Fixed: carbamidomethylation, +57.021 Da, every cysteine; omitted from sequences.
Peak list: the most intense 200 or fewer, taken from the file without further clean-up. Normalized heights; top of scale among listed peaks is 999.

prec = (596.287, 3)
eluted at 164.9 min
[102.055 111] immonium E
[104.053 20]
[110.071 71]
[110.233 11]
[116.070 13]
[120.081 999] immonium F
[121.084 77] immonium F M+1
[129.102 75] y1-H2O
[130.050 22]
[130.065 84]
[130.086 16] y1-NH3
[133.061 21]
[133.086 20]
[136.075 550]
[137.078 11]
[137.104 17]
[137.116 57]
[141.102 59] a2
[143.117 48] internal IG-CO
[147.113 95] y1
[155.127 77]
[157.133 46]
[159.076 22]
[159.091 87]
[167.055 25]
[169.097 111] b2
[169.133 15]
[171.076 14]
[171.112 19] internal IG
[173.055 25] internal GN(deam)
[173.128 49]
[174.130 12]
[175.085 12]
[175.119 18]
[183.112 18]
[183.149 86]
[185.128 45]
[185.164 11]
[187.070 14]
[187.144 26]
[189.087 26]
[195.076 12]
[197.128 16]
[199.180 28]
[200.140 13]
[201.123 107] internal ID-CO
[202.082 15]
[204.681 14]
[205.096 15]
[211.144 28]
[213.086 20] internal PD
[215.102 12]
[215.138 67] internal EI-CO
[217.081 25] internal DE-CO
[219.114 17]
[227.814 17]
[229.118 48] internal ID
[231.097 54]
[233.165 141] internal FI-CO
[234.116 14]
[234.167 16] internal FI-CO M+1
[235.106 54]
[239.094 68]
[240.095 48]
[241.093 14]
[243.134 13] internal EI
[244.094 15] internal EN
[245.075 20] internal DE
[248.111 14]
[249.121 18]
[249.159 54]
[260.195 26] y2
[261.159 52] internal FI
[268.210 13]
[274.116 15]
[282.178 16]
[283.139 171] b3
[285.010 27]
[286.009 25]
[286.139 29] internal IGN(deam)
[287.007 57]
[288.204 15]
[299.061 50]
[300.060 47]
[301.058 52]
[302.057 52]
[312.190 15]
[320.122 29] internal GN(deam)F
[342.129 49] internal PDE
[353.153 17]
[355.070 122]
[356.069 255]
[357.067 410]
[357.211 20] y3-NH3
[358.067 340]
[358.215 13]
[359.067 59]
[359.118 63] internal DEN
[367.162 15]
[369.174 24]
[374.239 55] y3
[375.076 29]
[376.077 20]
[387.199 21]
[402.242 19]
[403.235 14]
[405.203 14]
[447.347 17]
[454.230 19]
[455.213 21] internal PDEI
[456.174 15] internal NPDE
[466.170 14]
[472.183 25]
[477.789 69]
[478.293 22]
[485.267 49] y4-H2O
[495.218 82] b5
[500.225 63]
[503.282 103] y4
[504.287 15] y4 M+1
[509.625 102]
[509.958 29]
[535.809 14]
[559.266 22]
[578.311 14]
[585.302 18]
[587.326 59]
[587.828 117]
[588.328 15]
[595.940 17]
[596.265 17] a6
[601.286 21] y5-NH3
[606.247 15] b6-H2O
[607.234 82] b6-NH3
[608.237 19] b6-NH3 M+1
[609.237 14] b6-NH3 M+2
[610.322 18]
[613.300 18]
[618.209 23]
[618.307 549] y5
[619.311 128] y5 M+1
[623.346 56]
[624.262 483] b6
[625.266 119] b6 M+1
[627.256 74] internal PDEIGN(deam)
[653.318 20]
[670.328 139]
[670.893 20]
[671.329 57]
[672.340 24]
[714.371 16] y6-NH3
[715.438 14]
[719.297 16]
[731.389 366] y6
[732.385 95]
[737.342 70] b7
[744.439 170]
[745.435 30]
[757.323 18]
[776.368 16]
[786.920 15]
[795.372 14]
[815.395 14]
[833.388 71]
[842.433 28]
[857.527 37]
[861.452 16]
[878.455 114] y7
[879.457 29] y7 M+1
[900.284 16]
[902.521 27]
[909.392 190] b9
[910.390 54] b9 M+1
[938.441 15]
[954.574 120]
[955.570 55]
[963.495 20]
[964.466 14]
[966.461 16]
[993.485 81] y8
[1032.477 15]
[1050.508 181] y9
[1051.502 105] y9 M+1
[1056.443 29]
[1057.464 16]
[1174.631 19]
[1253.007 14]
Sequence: PANPDEIGN(deam)FIDENLK
Reliability: 99%
Also possible: none found
Modified residues: deamidation on N9 | Formula: C78H119N19O29 | Theoretical neutral mass: 1785.8421 Da | Share of listed intensity explained: 50% | Cleavages seen: 13 of 15 | Protein match: Cadherin-1 (CDH1, P12830) | Neutral mass: 1785.839 Da | Stretches of unproven order: P1-A2, P4-D5

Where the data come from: Source species: Homo sapiens. The proteins were cleaved with trypsin. Note that fragmentation was by HCD.